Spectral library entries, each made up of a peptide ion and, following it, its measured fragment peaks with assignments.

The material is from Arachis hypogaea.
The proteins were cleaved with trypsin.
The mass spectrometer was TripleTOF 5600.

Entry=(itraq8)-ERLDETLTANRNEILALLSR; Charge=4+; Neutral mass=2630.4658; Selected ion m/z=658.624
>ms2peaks
  136.072;8.1
  147.104;5.2
  158.089;9.9 = y1-NH3
  175.115;16.2 = y1
  185.126;5.4
  201.179;14.7
  203.183;5.2
  219.193;10.8
  245.124;7.8 = y2-NH3
  259.092;7.0
  262.147;6.0 = y2
  433.271;5.4
  434.250;9.4 = b1
  451.318;10.6
  559.348;9.9 = y5
  559.367;11.2
  573.319;7.9 = b12³⁺
  631.845;5.4 = b8²⁺
  672.430;11.9 = y6
  672.461;6.1
  735.929;5.2 = y13²⁺
  783.405;6.4
  785.543;6.3
  801.456;6.7 = b4-NH3
  818.462;24.1 = b4
  830.449;6.6
  907.490;5.4 = y16²⁺
  907.533;5.4
  908.018;6.3
  1028.613;8.1 = y9
  1161.625;5.1 = b7
  1307.711;5.1
  1685.003;8.1 = y15
  1796.004;5.9 = y16-H2O
  1829.961;5.9 = b13-NH3
  1846.944;8.4
  1846.968;7.4 = b13
  2073.111;5.1 = b15
  2144.159;9.2 = b16
  2631.471;100.0 = precursor
Match confidence: very high, 99%

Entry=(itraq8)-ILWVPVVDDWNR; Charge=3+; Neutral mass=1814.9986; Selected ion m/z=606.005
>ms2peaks
  130.062;23.2
  132.078;10.0
  141.094;17.0
  143.097;11.2
  145.100;12.8
  147.106;11.4
  159.087;75.0
  169.130;39.0
  175.116;18.1 = y1
  187.083;9.7
  197.125;25.7
  201.178;12.6
  219.191;8.5
  282.179;29.5
  305.206;22.8
  310.168;21.2
  310.180;18.2
  367.198;54.3
  390.305;11.9 = a1
  418.293;100.0 = b1
  461.301;11.6
  475.241;44.0 = y3
  480.287;9.4
  503.383;8.9 = a2
  531.380;92.9 = b2
  532.334;14.1
  532.358;7.9
  588.396;8.8
  590.263;22.8 = y4
  689.466;13.8 = a3
  705.281;16.0
  705.312;10.9
  717.435;11.8
  717.465;26.5 = b3
  804.377;46.3 = y6
  816.547;9.2
  903.435;15.6 = y7
  1000.487;52.4 = y8
  1000.521;27.8
  1001.468;8.6
Match confidence: very high, 99%

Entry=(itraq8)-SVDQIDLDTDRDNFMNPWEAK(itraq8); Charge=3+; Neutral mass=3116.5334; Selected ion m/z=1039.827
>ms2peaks
  145.105;37.8
  147.109;42.4
  161.111;33.8
  163.105;33.6
  201.181;89.4
  203.184;59.5
  204.089;37.6
  205.187;30.6
  219.189;72.8
  221.193;43.3
  256.141;26.2
  305.208;30.4
  374.220;39.1
  374.235;56.0
  392.235;72.0
  392.256;63.4
  413.182;29.2 = internal PWE
  451.300;50.7
  451.326;59.1 = y1
  491.297;54.0
  522.354;96.5 = y2
  606.318;38.2
  606.343;100.0 = b3
  629.313;29.2
  734.405;64.8 = b4
  847.488;29.4 = b5
  856.435;26.2 = y11²⁺
  934.502;29.4
  962.521;81.5 = b6
  1034.519;51.8
  1036.011;27.5
  1075.600;26.2 = b7
  1092.525;42.1 = b16²⁺
  1190.601;33.8 = b8
  1398.659;33.7
  1407.233;37.8
  1407.686;54.9
  1448.692;33.6
  1478.271;27.6
  1478.695;27.3
Match confidence: very high, 99%

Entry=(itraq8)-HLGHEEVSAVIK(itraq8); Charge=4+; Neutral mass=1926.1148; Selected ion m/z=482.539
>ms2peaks
  110.069;76.8 = immonium H
  129.101;9.7
  136.074;15.0
  138.036;11.3
  141.093;12.8
  143.098;15.0
  145.103;27.8
  147.106;13.5
  159.092;18.8
  159.105;19.5
  161.107;9.7
  163.093;9.8
  163.107;14.3
  201.180;68.5
  203.182;20.3
  219.193;45.8
  221.192;16.6
  242.152;10.5
  305.204;27.0
  305.208;13.7 = tag ion
  319.171;9.8
  323.219;16.5
  364.243;10.1
  418.296;27.0
  434.255;11.2
  440.243;9.4
  442.268;21.9 = b1
  451.289;9.8
  451.317;100.0 = y1
  504.278;13.5
  555.361;14.9 = b2
  564.399;30.2 = y2
  612.380;17.4 = b3
  623.816;12.1 = b9-H2O²⁺
  721.437;17.2 = a4
  749.423;9.7 = b4
  878.466;26.2 = b5
  1007.499;28.6
  1106.618;12.0
  1175.602;33.1 = b8-H2O
Match confidence: very high, 99%

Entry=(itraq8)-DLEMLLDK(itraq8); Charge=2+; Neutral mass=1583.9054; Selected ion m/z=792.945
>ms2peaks
  110.072;3.3
  136.072;3.5
  141.096;5.1
  143.099;5.1
  145.099;4.9
  147.105;5.3
  188.107;5.7
  191.105;13.9
  201.180;16.4
  203.184;3.7
  205.189;3.1
  219.193;12.5
  221.191;3.0
  233.133;3.6
  305.207;5.3
  420.237;18.8 = b1
  451.306;9.9
  451.327;12.4 = y1
  533.324;5.4 = b2
  538.365;4.5
  637.420;3.4
  662.365;14.5 = b3
  902.613;3.4
  905.457;5.0
  906.485;4.8 = b5
  906.507;5.0
  1019.559;4.7 = b6
  1019.602;3.4
  1052.614;3.2 = y6
  1134.595;12.1 = b7
  1134.636;5.8
  1134.671;4.5
  1280.666;3.0
  1280.699;5.2
  1280.734;5.5
  1280.771;3.9
  1393.792;3.0
  1393.837;3.8
  1441.819;3.1
  1584.918;100.0
Match confidence: very high, 98%